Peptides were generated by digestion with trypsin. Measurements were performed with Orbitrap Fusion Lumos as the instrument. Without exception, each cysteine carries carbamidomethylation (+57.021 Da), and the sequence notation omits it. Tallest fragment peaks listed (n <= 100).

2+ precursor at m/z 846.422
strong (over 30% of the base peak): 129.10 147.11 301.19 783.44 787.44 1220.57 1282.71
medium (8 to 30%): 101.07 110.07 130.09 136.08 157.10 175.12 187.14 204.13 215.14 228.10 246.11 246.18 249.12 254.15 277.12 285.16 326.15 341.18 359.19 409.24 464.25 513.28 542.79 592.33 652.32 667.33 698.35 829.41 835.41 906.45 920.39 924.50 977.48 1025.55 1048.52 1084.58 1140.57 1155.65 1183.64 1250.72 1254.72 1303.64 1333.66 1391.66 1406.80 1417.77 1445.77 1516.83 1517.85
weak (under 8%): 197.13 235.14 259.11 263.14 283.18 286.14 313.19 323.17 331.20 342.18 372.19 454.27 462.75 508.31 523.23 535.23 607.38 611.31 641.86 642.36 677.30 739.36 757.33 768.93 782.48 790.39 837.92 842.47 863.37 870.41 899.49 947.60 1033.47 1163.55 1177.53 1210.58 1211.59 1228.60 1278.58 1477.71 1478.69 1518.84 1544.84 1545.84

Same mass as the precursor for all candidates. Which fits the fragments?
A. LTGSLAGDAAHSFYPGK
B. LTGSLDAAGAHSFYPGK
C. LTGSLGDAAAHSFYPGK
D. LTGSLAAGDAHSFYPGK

LTGSLGDAAAHSFYPGK, candidate C. For the b and y ions, the match counts are 18 for A, 17 for B, 20 for C and 17 for D.

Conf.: 0.99
Peaks accounted for: 110.07 (imm H), 129.10 (y1-H2O), 130.09 (y1-NH3), 136.08 (imm Y), 147.11 (y1), 187.14 (a2), 197.13 (b2-H2O), 204.13 (y2), 215.14 (b2), 228.10 (int TGS-H2O), 246.11 (int TGS), 254.15 (b3-H2O), 283.18 (y3-H2O), 286.14 (int LGD), 301.19 (y3), 331.20 (a4), 341.18 (b4-H2O), 359.19 (b4), 454.27 (b5-H2O), 464.25 (y4), 535.23 (int HSFY), 611.31 (y5), 667.33 (y13^2), 698.35 (y6), 739.36 (y15^2), 835.41 (y7), 837.92 (precursor-NH3^2), 906.45 (y8), 977.48 (y9), 1048.52 (y10), 1163.55 (y11), 1210.58 (b13-H2O), 1211.59 (b13-H2O iso1), 1220.57 (y12), 1228.60 (b13), 1333.66 (y13), 1391.66 (b14), 1477.71 (y15)